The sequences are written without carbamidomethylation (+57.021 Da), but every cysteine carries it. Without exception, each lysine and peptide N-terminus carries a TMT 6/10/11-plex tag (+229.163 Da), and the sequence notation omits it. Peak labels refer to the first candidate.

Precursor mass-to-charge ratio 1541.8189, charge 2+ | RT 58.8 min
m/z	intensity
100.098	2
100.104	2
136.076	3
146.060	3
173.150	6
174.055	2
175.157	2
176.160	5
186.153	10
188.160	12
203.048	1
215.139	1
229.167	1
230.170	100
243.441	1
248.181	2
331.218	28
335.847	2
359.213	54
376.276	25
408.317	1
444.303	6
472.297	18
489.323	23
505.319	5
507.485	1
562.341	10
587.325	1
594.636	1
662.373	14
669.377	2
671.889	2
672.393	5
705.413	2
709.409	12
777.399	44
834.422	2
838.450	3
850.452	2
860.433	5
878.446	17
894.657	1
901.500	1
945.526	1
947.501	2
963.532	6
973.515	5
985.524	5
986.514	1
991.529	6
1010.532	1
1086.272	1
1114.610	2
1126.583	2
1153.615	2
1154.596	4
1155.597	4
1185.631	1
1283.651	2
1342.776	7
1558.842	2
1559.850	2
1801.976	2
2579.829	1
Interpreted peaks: 376.276 (y1), 505.319 (y2), 562.341 (y3), 709.409 (y4), 838.450 (y5), 985.524 (y6), 1342.776 (y7), 1558.842 (y9), 1153.615 (y15^2), 359.213 (b1), 472.297 (b2), 662.373 (b3), 777.399 (b4), 878.446 (b5), 991.529 (b6), 1154.596 (b7), 860.433 (b5-18), 973.515 (b6-18), 331.218 (a1), 444.303 (a2), 850.452 (a5), 963.532 (a6), 215.139 (internal-TL), 136.076 (immonium Y), 230.170 (tag ion), 1155.597 (b7+i), 1559.850 (y9+i)
Best hit: ELW[Trp->Kynurenin]DTLYQLETDKFEFGEK - 90%
PTMs: oxidation to kynurenine on W3; Formula: C134[13C]12H219N26[15N]3O43; Monoisotopic mass: 3081.6155 Da; Error: +2.5 ppm; Share of listed intensity explained: 78%; Cleavages seen: 15 of 18; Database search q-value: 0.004; Protein: Troponin T, fast skeletal muscle (Tnnt3, Q9QZ47); Organism: Mus musculus; Precursor neutral mass: 3081.623 Da

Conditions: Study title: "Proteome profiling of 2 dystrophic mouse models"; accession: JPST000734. The biological material was derived from Mus musculus. The sample: strain: C57BL/6 background; material: tibialis anterior muscle; health: mixed: healthy and Duchenne muscular dystrophy models; multiplexed genotypes: wild type, mdx, mdx52 (3 mice each); fraction: IEF fraction 25. Proteins were digested with trypsin. Fragmentation: HCD; instrument: Q Exactive.